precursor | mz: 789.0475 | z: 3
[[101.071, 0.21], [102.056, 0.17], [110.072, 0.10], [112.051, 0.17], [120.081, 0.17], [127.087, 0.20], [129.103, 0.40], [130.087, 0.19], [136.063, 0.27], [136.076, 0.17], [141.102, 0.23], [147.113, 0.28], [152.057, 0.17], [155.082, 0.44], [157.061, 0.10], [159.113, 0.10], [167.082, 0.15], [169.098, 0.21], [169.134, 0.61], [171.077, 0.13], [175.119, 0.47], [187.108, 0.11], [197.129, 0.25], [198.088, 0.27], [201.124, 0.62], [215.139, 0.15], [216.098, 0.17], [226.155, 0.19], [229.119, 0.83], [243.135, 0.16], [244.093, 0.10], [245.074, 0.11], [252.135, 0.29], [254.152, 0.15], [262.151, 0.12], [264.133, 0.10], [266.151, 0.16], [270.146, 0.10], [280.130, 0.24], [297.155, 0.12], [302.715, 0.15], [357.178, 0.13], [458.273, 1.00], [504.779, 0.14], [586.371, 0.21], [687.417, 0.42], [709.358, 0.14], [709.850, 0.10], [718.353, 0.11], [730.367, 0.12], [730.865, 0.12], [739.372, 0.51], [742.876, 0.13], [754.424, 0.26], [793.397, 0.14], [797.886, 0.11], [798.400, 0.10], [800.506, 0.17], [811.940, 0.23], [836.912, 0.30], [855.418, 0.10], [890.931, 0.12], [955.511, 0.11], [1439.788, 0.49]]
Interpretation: no peptide assigned
Precursor neutral mass: 2364.121 Da

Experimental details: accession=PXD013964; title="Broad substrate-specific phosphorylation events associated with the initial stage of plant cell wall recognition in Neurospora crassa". Derived from Neurospora crassa. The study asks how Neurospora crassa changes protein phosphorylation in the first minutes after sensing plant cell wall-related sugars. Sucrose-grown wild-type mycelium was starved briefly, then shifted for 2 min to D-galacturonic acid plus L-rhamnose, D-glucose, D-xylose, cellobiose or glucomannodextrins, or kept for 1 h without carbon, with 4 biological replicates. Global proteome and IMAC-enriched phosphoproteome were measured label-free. The sample: strain: FGSC 2489; genotype: wild type; medium: Vogel's salts, pre-grown on 2% sucrose; treatment: D-xylose; dose: 2 mM; time: 2 minute; extract: IMAC phosphopeptide enrichment. The instrument was Q Exactive.